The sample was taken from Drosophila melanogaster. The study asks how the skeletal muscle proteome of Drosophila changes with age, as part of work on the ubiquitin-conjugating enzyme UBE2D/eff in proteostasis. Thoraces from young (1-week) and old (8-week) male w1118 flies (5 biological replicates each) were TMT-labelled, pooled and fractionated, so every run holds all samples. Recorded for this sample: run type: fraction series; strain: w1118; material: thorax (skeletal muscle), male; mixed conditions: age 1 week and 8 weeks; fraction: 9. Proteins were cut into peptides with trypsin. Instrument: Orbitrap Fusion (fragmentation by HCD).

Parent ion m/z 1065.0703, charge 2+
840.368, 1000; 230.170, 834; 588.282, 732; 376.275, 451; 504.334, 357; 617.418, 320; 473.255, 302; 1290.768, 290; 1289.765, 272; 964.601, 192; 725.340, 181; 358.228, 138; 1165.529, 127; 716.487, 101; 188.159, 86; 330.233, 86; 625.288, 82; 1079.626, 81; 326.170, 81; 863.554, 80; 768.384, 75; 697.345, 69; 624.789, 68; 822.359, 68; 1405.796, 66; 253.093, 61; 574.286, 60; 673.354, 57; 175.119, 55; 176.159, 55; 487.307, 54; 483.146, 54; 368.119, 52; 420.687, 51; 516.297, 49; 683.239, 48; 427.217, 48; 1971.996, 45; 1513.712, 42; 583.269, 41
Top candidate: (tmt)-QDDHDPIDTFVIQK(tmt)
Match confidence: almost certain, 99%
Elemental formula: C89[13C]8H151N21[15N]2O30
Intensity explained: 92%
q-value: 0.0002
From protein: Activity-regulated cytoskeleton associated protein 1 (Arc1, Q7K1U0)
Location: 137-150
Species: Drosophila melanogaster
Neutral mass: 2128.126 Da
Stretches of unproven order: P6-I7
Fragment ions:
- 840.368: b5
- 230.170: whole tag
- 588.282: b3
- 376.275: y1
- 504.334: y2
- 617.418: y3
- 473.255: b2
- 1290.768: y9 iso1
- 1289.765: y9
- 964.601: y6
- 725.340: b4
- 358.228: b1
- 1165.529: b8
- 716.487: y4
- 330.233: a1
- 625.288: b9-H2O++ iso1
- 1079.626: y7
- 326.170: int DPI
- 863.554: y5
- 697.345: a4
- 624.789: b9-H2O++
- 822.359: b5-H2O
- 253.093: int DH
- 574.286: int PIDTF
- 673.354: int PIDTFV
- 487.307: y2-NH3
- 483.146: int DDHD
- 368.119: int DDH
- 427.217: int PIDT
- 583.269: b8++